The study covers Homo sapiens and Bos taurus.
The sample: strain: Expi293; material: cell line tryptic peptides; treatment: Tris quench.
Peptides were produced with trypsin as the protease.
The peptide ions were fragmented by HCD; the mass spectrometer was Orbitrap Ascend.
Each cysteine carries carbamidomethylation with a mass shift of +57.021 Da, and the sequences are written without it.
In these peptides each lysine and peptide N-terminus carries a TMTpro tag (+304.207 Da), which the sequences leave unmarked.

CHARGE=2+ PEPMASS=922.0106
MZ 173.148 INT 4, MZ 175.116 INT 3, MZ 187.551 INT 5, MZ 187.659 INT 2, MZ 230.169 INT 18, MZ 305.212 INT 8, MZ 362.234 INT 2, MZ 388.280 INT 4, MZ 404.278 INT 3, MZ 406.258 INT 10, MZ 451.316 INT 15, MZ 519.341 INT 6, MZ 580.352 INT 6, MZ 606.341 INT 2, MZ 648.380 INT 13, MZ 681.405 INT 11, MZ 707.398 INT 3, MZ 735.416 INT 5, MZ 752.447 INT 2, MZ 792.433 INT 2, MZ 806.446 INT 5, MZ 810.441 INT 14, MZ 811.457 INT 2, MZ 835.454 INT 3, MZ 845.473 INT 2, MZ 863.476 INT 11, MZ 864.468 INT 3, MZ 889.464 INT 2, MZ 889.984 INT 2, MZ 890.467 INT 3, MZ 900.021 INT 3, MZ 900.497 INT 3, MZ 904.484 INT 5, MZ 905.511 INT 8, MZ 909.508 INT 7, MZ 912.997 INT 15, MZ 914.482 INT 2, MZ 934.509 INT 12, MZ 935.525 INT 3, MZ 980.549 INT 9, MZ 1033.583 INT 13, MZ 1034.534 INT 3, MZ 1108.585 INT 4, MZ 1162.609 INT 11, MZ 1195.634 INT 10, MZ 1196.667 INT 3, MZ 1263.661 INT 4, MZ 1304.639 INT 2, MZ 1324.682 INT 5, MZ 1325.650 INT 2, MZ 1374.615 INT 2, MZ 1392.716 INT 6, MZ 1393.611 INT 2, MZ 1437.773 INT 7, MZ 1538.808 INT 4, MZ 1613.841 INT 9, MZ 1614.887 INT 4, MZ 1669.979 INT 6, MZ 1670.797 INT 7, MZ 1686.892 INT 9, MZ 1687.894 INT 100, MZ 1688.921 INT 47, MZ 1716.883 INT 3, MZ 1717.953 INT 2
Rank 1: TLESQAVETEK, probability 0.99
Modifications: only the fixed ones
Chemical formula: C67[13C]14H137N15[15N]4O28
Bonds covered: 10 of 10
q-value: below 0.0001
Observed mass: 1842.007 Da
Order not shown by the fragments: none
Matched peaks: 305.212 = cleaved tag, 406.258 = b1, 451.316 = y1, 519.341 = b2, 580.352 = y2, 648.380 = b3, 681.405 = y3, 735.416 = b4, 792.433 = y4-H2O, 810.441 = y4, 845.473 = b5-H2O, 863.476 = b5, 909.508 = y5, 912.997 = parent-H2O(2+), 934.509 = b6, 980.549 = y6, 1033.583 = b7, 1108.585 = y7, 1162.609 = b8, 1195.634 = y8, 1263.661 = b9, 1324.682 = y9, 1392.716 = b10, 1437.773 = y10